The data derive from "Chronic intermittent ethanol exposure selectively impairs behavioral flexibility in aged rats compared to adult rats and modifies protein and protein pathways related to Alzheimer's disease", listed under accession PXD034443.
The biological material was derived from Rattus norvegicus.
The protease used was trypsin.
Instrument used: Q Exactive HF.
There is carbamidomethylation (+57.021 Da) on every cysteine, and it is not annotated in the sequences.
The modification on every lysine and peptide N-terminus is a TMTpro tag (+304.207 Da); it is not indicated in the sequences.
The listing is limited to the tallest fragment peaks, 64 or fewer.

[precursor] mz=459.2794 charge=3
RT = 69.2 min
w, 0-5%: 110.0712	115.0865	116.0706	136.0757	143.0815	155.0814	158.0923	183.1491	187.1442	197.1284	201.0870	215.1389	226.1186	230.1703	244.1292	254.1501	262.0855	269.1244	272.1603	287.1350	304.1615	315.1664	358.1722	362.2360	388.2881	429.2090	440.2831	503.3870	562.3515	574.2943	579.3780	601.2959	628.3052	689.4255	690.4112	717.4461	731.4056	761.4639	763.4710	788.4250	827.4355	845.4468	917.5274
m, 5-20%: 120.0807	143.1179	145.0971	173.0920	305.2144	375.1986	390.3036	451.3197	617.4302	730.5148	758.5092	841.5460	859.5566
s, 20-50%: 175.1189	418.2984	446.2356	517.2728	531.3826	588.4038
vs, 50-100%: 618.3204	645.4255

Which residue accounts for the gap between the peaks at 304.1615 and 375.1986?
The observed gap, 71.0371, agrees with the residue mass of alanine (A), 71.0371.

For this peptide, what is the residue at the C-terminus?
R, that is, arginine.

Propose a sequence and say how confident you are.
LLGGITAAAER [99%]

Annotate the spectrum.
y1 (175.12), y2 (304.16), y3 (375.20), y4 (446.24), y5 (517.27), y6 (618.32), y7 (731.41), y8 (788.43), y9 (845.45), b1 (418.30), b2 (531.38), b3 (588.40), b4 (645.43), b5 (758.51), b6 (859.56), y1-NH3 (158.09), y2-NH3 (287.14), y3-NH3 (358.17), y4-NH3 (429.21), y6-NH3 (601.30), y9-H2O (827.44), b6-H2O (841.55), a1 (390.30), a2 (503.39), a4 (617.43), a5 (730.51), int. AA-CO (115.09), int. AA (143.08), int. TA-CO (145.10), int. TA-H2O (155.08), int. TA (173.09), int. IT-CO (187.14), int. IT-H2O (197.13), int. AE (201.09), int. IT (215.14), int. TAA-H2O (226.12), int. TAA (244.13), int. GIT-H2O (254.15), int. GIT (272.16), int. TAAA (315.17), tag ion (305.21)

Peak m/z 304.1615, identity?
The m/z 304.1615 peak is y2, meaning the last 2 residues (ER), charge 1+.

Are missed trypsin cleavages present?
No missed cleavages.